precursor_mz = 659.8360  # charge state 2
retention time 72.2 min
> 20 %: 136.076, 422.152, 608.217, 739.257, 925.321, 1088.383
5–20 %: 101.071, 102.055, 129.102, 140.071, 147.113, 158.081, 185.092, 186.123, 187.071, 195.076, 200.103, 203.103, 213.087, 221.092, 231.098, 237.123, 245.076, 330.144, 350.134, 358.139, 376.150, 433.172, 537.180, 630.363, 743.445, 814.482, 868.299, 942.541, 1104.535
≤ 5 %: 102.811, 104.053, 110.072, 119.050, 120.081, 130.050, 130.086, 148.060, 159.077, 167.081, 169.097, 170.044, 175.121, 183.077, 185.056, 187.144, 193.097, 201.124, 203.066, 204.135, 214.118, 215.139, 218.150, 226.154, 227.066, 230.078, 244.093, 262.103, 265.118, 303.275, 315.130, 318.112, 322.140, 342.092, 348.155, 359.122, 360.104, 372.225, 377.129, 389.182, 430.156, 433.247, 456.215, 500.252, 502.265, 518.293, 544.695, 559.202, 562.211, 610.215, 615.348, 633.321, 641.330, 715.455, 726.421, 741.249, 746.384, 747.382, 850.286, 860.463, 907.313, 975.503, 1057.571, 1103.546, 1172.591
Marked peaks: 148.060 [y1 +E] | 262.103 [y2 +N] | 377.129 [y3 +D] | 226.154 [b2 +KP] | 630.363 [b5 +YQL] | 743.445 [b6 +I] | 372.225 [b6 2+] | 814.482 [b7 +A] | 942.541 [b8 +Q] | 1057.571 [b9 +D] | 130.050 [y1-H2O] | 244.093 [y2-H2O] | 245.076 [y2-NH3] | 359.122 [y3-H2O] | 360.104 [y3-NH3] | 559.202 [y5-NH3] | 500.252 [b4-NH3] | 726.421 [b6-NH3] | 715.455 [a6] | 315.130 [internal AQD] | 389.182 [internal PYQ] | 502.265 [internal PYQL] | 518.293 [internal YQLI] | 615.348 [internal PYQLI] | 101.071 [Q immonium] | 102.055 [E immonium] | 136.076 [Y immonium]
Sequences that fit:
* KPYQLIAQDNE [0.95]
Modifications: none; Calculated monoisotopic mass: 1317.6565 Da; Precursor mass error: +0.7 ppm; Intensity explained: 30%; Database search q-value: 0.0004; From protein: Excitatory amino acid transporter 1 (SLC1A3, P43003); Protein positions: 521-531; Organism: Homo sapiens; Precursor neutral mass: 1317.657 Da; Specificity: one end was not made by the enzyme; Order not fixed by the main ion series: K1-P2, Y3-L5

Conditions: Sample organism: Homo sapiens. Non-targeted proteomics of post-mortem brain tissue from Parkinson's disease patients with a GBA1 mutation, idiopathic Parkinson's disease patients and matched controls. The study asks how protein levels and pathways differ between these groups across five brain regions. The sample: material: brain tissue; clinical group: control. The digestion used trypsin. How were the spectra acquired? On Q Exactive HF, using HCD.